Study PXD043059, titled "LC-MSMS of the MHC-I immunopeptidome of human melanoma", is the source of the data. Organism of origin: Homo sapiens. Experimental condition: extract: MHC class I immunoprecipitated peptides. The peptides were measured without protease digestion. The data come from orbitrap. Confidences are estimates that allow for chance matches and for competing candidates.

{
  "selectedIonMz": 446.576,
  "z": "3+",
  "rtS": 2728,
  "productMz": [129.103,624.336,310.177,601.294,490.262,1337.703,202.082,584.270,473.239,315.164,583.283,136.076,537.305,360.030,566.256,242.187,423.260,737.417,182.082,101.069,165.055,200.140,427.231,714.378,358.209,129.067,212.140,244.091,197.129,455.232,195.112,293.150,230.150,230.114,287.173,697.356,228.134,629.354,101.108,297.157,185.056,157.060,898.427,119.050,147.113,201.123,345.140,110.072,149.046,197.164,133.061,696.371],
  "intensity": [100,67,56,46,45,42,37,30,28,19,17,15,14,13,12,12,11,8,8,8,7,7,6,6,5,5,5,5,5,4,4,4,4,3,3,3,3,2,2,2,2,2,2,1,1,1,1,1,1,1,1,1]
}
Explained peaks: 182.082: y1 | 310.177: y2 | 423.260: y3 | 537.305: y4 | 624.336: y5 | 737.417: y6 | 230.150: b2 | 358.209: b3 | 473.239: b4 | 601.294: b5 | 714.378: b6 | 293.150: y2-NH3 | 212.140: b2-H2O | 583.283: b5-H2O | 584.270: b5-NH3 | 696.371: b6-H2O | 697.356: b6-NH3 | 898.427: b8-NH3 | 101.108: a1 | 1337.703: precursor | 200.140: NI-CO internal | 201.123: IS internal | 202.082: SN internal | 228.134: NI internal | 230.114: TQ internal | 242.187: IK internal | 244.091: QD internal | 297.157: ISN-H2O internal | 315.164: ISN internal | 345.140: TQD internal | 101.069: Q immonium | 136.076: Y immonium
Best candidate: KTQDQISNIKY (confidence 99%)
Modifications: none | Elemental formula: C58H96N16O20 | Calculated monoisotopic mass: 1336.6987 Da | Protein: LIM and SH3 domain protein 1 (LASP1, Q14847) | Protein positions: 112-122 | Measured neutral mass: 1336.706 Da | Order taken from the database: K1-T2